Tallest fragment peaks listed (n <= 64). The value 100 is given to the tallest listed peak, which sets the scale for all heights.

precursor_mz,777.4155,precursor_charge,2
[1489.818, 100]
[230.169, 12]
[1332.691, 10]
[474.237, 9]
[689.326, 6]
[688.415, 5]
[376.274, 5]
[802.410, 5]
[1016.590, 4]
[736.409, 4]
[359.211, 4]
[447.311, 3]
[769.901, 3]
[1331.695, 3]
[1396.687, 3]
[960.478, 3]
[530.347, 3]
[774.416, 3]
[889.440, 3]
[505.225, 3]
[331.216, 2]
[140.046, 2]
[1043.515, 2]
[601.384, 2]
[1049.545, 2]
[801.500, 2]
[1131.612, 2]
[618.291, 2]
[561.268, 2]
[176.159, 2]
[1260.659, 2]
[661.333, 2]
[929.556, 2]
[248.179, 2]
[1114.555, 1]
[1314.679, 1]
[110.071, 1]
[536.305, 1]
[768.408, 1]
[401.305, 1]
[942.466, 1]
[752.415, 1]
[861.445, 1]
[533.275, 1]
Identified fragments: 376.274 -> y1; 447.311 -> y2; 752.415 -> y5; 359.211 -> b1; 474.237 -> b2; 561.268 -> b3; 618.291 -> b4; 689.326 -> b5; 802.410 -> b6; 889.440 -> b7; 960.478 -> b8; 530.347 -> y3-CH4SO; 601.384 -> y4-CH4SO; 688.415 -> y5-CH4SO; 801.500 -> y6-CH4SO; 929.556 -> y8-CH4SO; 1016.590 -> y9-CH4SO; 1131.612 -> y10-CH4SO; 942.466 -> b8-H2O; 1043.515 -> b9-CH4SO; 1114.555 -> b10-CH4SO; 331.216 -> a1; 533.275 -> a3; 661.333 -> a5; 774.416 -> a6; 861.445 -> a7; 768.408 -> precursor-H2O++; 230.169 -> tag ion
Top hit: [+229.1629]-EDSGAISAM[+15.9949]AK[+229.1629], 0.99
Modified residues: a TMT 6/10/11-plex tag on the N-terminus, oxidation on M9 and a TMT 6/10/11-plex tag on K11; Elemental formula: C59[13C]8H114N14[15N]2O23S; Error: -0.5 ppm; Share of listed intensity explained: 39%; Species: Nematostella vectensis

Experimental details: The sample analysed here came from Nematostella vectensis. Experimental condition: material: decellularized mesoglea (extracellular matrix). Protein cleavage by trypsin. MS used: Q Exactive.